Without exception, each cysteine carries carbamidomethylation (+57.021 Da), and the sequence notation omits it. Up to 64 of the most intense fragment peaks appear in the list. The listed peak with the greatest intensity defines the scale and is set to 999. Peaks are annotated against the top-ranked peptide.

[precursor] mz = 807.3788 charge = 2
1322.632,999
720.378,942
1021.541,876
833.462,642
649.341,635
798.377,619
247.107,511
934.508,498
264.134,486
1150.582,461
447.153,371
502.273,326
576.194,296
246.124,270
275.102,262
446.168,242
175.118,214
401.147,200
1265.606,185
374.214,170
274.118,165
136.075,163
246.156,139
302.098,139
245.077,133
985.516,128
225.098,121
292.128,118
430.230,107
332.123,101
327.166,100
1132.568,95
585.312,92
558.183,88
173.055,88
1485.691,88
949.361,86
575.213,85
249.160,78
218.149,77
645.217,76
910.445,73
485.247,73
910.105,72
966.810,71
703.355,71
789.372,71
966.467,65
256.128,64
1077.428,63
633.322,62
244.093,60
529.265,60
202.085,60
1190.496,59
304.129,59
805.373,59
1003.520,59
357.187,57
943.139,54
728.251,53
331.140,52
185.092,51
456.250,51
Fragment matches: {"y1 +R": 175.118, "y2 +A": 246.156, "y3 +Q": 374.214, "y4 +Q": 502.273, "y5 +F": 649.341, "y6 +A": 720.378, "y7 +L": 833.462, "y8 +T": 934.508, "y9 +S": 1021.541, "y10 +E": 1150.582, "y11 +D": 1265.606, "y12 +G": 1322.632, "y13 +Y": 1485.691, "b2 +QY": 292.128, "y3-NH3": 357.187, "y4-NH3": 485.247, "y6-NH3": 703.355, "y10-H2O": 1132.568, "b2-H2O": 274.118, "b2-NH3": 275.102, "b3-H2O": 331.140, "b3-NH3": 332.123, "b4-H2O": 446.168, "b4-NH3": 447.153, "b5-H2O": 575.213, "b5-NH3": 576.194, "a2": 264.134, "precursor-H2O++": 798.377, "int(GD)": 173.055, "int(DE)": 245.077, "int(GDE)": 302.098, "imm Y": 136.075}
Ranking: {"QYGDESTLAFQQAR": "near certain"}
PTMs: none; Chemical formula: C69H104N20O25; Theoretical neutral mass: 1612.7481 Da; Precursor mass error: -3.2 ppm; Intensity explained: 76%; Bond coverage: 13 of 13; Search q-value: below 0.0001; Precursor neutral mass: 1612.743 Da; Stretches of unproven order: none

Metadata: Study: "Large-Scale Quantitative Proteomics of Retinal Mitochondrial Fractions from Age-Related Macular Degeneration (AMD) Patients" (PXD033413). Biological source: Homo sapiens. Conditions of this sample: material: retinal pigment epithelium, organelle-enriched fraction; clinical group: no AMD (Minnesota Grading System stage 1). The peptides result from digestion with trypsin. Data acquired on Orbitrap Fusion Lumos.